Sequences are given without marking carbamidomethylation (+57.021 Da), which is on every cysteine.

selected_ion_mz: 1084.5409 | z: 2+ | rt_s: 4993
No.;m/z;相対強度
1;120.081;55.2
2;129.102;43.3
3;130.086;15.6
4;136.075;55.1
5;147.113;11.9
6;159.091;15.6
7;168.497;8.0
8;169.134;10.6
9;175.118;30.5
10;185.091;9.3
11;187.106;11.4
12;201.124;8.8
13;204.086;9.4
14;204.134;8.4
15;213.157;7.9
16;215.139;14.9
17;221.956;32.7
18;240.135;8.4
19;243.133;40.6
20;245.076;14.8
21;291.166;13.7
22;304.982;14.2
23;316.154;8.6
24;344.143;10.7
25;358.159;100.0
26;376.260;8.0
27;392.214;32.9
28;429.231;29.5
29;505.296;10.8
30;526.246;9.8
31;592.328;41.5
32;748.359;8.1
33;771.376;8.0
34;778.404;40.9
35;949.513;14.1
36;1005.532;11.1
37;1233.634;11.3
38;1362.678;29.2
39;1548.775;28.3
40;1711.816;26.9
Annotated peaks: 129.102 [y1-H2O], 130.086 [y1-NH3], 136.075 [imm. Y], 147.113 [y1], 159.091 [imm. W], 187.106 [y2-NH3], 201.124 [int(SL)], 204.134 [y2], 215.139 [a2], 243.133 [b2], 245.076 [int(ED)], 291.166 [y3], 344.143 [int(EDV)], 358.159 [b3], 392.214 [y4], 505.296 [y5], 592.328 [y6], 778.404 [y7], 1005.532 [y9], 1233.634 [y11], 1362.678 [y12], 1548.775 [y14]
Possible identities:
1) IEDVYSVEDLNIWSLTSGK: 99%
Elemental formula: C97H150N22O34
Monoisotopic mass: 2167.0685 Da
Error: -0.6 ppm
Share of listed intensity explained: 66%
Bonds covered: 13 of 18
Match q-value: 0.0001
Organism: Mus musculus
Residues the ladder does not order: I1-E2, V4-Y5, S6-V7, D9-L10, N11-I12

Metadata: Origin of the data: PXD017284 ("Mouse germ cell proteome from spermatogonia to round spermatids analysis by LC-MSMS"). The analysed material came from Mus musculus. Proteins were proteolysed with trypsin. MS instrument: Q Exactive HF | fragmentation: HCD.